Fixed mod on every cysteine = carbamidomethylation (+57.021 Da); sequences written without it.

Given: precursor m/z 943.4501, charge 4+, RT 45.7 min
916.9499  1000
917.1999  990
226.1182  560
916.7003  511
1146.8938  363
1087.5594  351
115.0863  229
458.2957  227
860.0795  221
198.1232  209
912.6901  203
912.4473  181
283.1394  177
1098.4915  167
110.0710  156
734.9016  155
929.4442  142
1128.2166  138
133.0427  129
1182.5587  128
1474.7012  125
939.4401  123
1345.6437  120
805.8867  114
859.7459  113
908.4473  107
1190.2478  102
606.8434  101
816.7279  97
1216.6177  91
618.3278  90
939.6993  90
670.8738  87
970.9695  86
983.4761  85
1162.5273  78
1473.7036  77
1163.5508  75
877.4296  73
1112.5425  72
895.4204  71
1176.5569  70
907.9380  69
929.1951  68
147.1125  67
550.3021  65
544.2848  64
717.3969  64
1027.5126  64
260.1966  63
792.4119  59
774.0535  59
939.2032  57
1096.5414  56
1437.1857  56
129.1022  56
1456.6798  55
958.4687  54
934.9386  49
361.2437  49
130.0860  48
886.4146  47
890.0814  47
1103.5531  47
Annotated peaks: 147.1125 -> y1 +K | 260.1966 -> y2 +L | 361.2437 -> y3 +T | 458.2957 -> y4 +P | 618.3278 -> y5 +C | 717.3969 -> y6 +V | 877.4296 -> y7 +C | 1087.5594 -> y9 +PL | 544.2848 -> y9²⁺ | 1345.6437 -> y11 +EE | 1473.7036 -> y12 +Q | 934.9386 -> y15²⁺ +ELH(+15.99) | 1163.5508 -> y28³⁺ | 1182.5587 -> y29³⁺ +G | 226.1182 -> b2 +PQ | 283.1394 -> b3 +G | 792.4119 -> b7 | 550.3021 -> b10²⁺ +PPL | 606.8434 -> b11²⁺ +L | 670.8738 -> b12²⁺ +Q | 734.9016 -> b13²⁺ +Q | 895.4204 -> b22³⁺ | 129.1022 -> y1-H2O | 130.0860 -> y1-NH3 | 1456.6798 -> y12-NH3 | 886.4146 -> b15-NH3²⁺ | 198.1232 -> a2 | 939.2032 -> p-NH3⁴⁺ | 110.0710 -> imm H | 133.0427 -> imm C(cam) | 1474.7012 -> y12 13C
Match: PQGPQQRPPLLQQCCNELH(+15.99)QEEPLCVCPTLK
Conf.: uncertain
Neutral mass: 3769.771 Da

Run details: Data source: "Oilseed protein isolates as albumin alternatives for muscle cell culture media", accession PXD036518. The sample: organism: Brassica napus; material: rapeseed protein isolate; extract: alkaline extraction, acid precipitation, soluble at pH 7.2, ultrafiltration 3 kDa. Cleaved with trypsin. The fragmentation method was HCD, and the measurements were made on Orbitrap Exploris 480.